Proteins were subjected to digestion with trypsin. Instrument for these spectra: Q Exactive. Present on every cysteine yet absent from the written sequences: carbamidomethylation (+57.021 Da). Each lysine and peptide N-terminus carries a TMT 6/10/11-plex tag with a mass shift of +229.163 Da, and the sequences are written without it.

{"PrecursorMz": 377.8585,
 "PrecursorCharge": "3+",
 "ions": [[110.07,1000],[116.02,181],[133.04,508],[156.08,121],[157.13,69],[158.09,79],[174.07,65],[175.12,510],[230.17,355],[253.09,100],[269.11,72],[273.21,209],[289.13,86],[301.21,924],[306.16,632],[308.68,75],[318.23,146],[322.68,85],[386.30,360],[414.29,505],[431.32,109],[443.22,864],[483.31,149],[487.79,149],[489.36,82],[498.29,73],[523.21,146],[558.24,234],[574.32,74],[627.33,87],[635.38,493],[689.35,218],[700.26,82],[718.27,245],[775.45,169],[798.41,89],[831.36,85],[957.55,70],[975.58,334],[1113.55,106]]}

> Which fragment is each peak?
[(175.12, "y1"), (306.16, "y2"), (443.22, "y3"), (558.24, "y4"), (718.27, "y5"), (831.36, "y6"), (301.21, "b1"), (414.29, "b2"), (574.32, "b3"), (689.35, "b4"), (158.09, "y1-17"), (289.13, "y2-17"), (700.26, "y5-18"), (273.21, "a1"), (386.30, "a2"), (253.09, "int. DH"), (269.11, "int. HM"), (110.07, "imm H"), (133.04, "imm C(cam)"), (230.17, "intact tag")]

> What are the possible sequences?
AICDHMR
Estimated probability: 99%

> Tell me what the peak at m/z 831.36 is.
For m/z 831.36, the assignment is y6: the last 6 residues (ICDHMR), charge 1+.